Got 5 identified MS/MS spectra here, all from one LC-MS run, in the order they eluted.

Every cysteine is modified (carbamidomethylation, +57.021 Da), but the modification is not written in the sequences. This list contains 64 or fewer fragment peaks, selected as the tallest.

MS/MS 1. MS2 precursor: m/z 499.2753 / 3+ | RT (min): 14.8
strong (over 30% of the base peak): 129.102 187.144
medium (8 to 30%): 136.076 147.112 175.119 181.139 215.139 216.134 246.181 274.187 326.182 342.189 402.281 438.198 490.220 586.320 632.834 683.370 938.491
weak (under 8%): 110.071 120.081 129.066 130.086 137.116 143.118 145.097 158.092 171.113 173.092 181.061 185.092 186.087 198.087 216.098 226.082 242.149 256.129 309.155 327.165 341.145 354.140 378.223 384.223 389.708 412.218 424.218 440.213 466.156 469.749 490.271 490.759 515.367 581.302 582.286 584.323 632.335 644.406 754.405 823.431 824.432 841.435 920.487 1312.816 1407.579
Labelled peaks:
147.112  y1 +K
246.181  y2 +V
586.320  y5 +PQD
683.370  y6 +P
342.189  y6²⁺
754.405  y7 +A
841.435  y8 +S
938.491  y9 +P
469.749  y9²⁺
215.139  b2 +TL
129.102  y1-H2O
130.086  y1-NH3
823.431  y8-H2O
920.487  y9-H2O
632.335  y12-H2O²⁺
632.834  y12-NH3²⁺
412.218  b4-H2O
187.144  a2
185.092  internal-PS
198.087  internal-QS-H2O
216.098  internal-QS
216.134  internal-SK
242.149  internal-LQ
256.129  internal-PSA
341.145  internal-PQD
384.223  internal-KPSA
438.198  internal-PPQD
440.213  internal-PQDV
Rank 1: TLQSKPSAPPQDVK (near certain)

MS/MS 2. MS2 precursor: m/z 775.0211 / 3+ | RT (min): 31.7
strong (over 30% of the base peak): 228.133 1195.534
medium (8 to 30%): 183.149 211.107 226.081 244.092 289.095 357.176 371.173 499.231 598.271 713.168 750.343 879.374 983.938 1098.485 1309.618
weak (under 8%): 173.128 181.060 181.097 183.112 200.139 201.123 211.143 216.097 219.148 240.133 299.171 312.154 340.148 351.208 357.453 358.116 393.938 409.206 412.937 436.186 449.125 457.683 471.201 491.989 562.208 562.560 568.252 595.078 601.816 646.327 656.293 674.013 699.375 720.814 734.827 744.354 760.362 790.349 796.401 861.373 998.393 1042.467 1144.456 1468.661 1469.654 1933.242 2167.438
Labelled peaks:
436.186  y3 +CEK
750.343  y6 +GEK
1098.485  y9 +GYQ
1195.534  y10 +P
598.271  y10²⁺
1468.661  y12 +CL
734.827  y12²⁺
983.938  y16²⁺
656.293  y16³⁺
228.133  b2 +IN
357.176  b3 +E
861.373  y7-NH3
790.349  y13-NH3²⁺
211.107  b2-NH3
340.148  b3-NH3
998.393  b8-NH3
200.139  a2
183.149  internal-PI-CO
211.143  internal-PI
216.097  internal-NE-CO
226.081  internal-NE-H2O
244.092  internal-NE
289.095  internal-CQ
371.173  internal-PIC
449.125  internal-CQC
499.231  internal-PICQ
562.208  internal-ICQC
1469.654  y12 13C
Rank 1: INEPICQCLPGYQGEKCEK (very likely)

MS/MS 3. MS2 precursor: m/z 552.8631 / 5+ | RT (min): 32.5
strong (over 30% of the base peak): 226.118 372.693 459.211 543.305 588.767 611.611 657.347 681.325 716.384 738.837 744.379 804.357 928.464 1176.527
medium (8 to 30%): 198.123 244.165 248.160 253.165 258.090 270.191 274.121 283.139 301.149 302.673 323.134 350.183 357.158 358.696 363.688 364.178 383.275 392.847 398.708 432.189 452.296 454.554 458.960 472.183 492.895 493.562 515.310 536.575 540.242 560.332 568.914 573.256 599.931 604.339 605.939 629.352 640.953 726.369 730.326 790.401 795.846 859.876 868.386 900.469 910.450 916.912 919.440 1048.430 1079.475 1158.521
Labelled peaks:
248.160  y2 +TK
604.339  y5 +ARE
302.673  y5²⁺
790.401  y7 +GE
919.440  y8 +E
1079.475  y9 +C
540.242  y9²⁺
1176.527  y10 +P
588.767  y10²⁺
392.847  y10³⁺
681.325  y12²⁺ +GK
454.554  y12³⁺
738.837  y13²⁺ +N[+0.9840]
492.895  y13³⁺
804.357  y14²⁺ +M
536.575  y14³⁺
868.386  y15²⁺ +Q
916.912  y16²⁺ +P
611.611  y16³⁺
270.191  b2 +IR
383.275  b3 +L
543.305  b4 +C
657.347  b5 +N
744.379  b6 +S
372.693  b6²⁺
928.464  b8 +PS
1158.521  y10-H2O
730.326  y13-NH3²⁺
795.846  y14-NH3²⁺
859.876  y15-NH3²⁺
253.165  b2-NH3
726.369  b6-H2O
363.688  b6-H2O²⁺
364.178  b6-NH3²⁺
910.450  b8-H2O
515.310  a4
629.352  a5
716.384  a6
900.469  a8
198.123  internal-PQ-CO
226.118  internal-PQ
258.090  internal-PC
274.121  internal-LC
301.149  internal-N[+0.9840]GK
357.158  internal-PQM
432.189  internal-MN[+0.9840]GK
472.183  internal-PQMN[+0.9840]
Rank 1: IRLCNSPSPQMN[+0.9840]GKPCEGEARETK (near certain)

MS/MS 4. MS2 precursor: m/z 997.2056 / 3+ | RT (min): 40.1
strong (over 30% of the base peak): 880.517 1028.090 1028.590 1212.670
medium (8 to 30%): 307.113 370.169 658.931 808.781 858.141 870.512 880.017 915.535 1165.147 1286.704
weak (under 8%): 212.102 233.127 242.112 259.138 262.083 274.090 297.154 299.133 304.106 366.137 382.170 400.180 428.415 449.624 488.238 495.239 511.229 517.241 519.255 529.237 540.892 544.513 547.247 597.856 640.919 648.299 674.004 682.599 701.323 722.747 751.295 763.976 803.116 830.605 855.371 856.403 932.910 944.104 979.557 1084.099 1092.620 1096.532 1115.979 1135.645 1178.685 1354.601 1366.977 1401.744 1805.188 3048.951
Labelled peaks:
870.512  y8
597.856  y11²⁺ +PAR
880.017  y17²⁺
915.535  y18²⁺ +A
979.557  y19²⁺ +Q
1028.090  y20²⁺ +P
1135.645  y22²⁺ +SQ
1212.670  y24²⁺ +PG
242.112  b3-H2O
299.133  b4-H2O
400.180  b5-H2O
547.247  b6-H2O
701.323  b8-H2O
297.154  internal-PQA
370.169  internal-PGSQ
880.517  y17²⁺ 13C
1028.590  y20²⁺ 13C
Rank 1: TSAGTFPGSQPQAPASPVLPARPPPPPLPR at M+1 (very likely)

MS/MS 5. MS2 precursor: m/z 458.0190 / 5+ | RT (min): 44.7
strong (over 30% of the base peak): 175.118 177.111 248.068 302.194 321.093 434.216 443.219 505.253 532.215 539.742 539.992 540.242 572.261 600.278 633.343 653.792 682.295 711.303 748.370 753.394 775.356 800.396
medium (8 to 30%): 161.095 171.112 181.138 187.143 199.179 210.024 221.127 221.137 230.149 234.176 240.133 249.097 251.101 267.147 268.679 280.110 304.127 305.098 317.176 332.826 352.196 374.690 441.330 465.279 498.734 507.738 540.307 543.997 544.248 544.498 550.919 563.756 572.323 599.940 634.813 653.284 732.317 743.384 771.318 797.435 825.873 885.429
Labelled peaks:
175.118  y1 +R
434.216  y3 +CV
505.253  y4 +A
633.343  y5 +K
317.176  y5²⁺
748.370  y6 +D
374.690  y6²⁺
885.429  y7 +H
443.219  y7²⁺
507.738  y8²⁺ +E
572.261  y9²⁺ +E
653.792  y10²⁺ +Y
711.303  y11²⁺ +D
775.356  y12²⁺ +K
825.873  y13²⁺ +T
550.919  y13³⁺
599.940  y14³⁺ +F
653.284  y15³⁺ +C
682.295  y16³⁺ +S
498.734  y8-H2O²⁺
563.756  b9-NH3²⁺
230.149  internal-TK
248.068  internal-SC
Rank 1: LKSCFTKDYEEHDKACVR (near certain)

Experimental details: The sample was obtained from Homo sapiens. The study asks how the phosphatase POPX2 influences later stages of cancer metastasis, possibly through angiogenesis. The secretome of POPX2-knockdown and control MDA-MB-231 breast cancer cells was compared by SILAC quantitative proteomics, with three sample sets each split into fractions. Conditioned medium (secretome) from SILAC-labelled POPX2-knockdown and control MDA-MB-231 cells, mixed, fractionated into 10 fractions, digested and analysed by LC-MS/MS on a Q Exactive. Conditions of this sample: strain: MDA-MB-231; material: conditioned medium (secretome); method: SILAC, Q Exactive. The digesting enzyme was trypsin. For these spectra the fragmentation method was HCD.